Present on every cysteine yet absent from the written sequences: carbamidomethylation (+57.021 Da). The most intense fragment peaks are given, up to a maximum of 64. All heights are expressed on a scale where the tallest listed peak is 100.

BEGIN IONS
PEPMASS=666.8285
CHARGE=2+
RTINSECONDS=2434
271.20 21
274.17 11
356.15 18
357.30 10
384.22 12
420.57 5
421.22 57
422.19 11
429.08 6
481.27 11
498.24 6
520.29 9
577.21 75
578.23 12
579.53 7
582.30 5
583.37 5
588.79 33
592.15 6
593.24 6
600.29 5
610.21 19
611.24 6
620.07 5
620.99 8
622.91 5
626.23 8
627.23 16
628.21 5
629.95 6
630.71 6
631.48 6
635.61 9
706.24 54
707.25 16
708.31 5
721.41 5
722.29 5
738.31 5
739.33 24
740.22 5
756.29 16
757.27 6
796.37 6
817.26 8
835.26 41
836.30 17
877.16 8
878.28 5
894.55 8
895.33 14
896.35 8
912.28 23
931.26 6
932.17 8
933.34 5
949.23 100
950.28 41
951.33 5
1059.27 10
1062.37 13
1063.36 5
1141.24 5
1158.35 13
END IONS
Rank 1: GVNINEEGVM(+15.99)VR (99%)
Monoisotopic mass: 1331.6503 Da | Precursor error: -5.9 ppm | Matched intensity: 82% | Bonds covered: 10 of 11 | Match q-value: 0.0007 | Protein's organism: Pseudomonas putida | Order not fixed by the main ion series: G1-V2
Matched peaks:
274.17,y2
421.22,y3
520.29,y4
577.21,y5
706.24,y6
835.26,y7
949.23,y8
1062.37,y9
588.79,y10 2+
271.20,b3
384.22,b4
498.24,b5
627.23,b6
756.29,b7
912.28,b9
1059.27,b10
1158.35,b11
817.26,y7-H2O
931.26,y8-H2O
481.27,b5-NH3
610.21,b6-NH3
738.31,b7-H2O
739.33,b7-NH3
796.37,b8-NH3
895.33,b9-NH3
356.15,a4
422.19,y3 iso1
578.23,y5 iso1
611.24,b6-NH3 iso1
628.21,b6 iso1
707.25,y6 iso1
740.22,b7-NH3 iso1
757.27,b7 iso1
836.30,y7 iso1
896.35,b9-NH3 iso1
950.28,y8 iso1
1063.36,y9 iso1

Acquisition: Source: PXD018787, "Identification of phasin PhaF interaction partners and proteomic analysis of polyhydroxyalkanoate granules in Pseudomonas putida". Sample: Pseudomonas putida KT2440. Conditions of this sample: strain: KT2440; material: PHA granules; medium: M63 nitrogen-limited minimal medium with 15 mM sodium octanoate; time: 24 hours; extract: glycerol gradient granule isolation. Protease: trypsin. The instrument in this experiment was LTQ Orbitrap Velos; ions were fragmented by CID. Fragment tolerance: 0.5 m/z.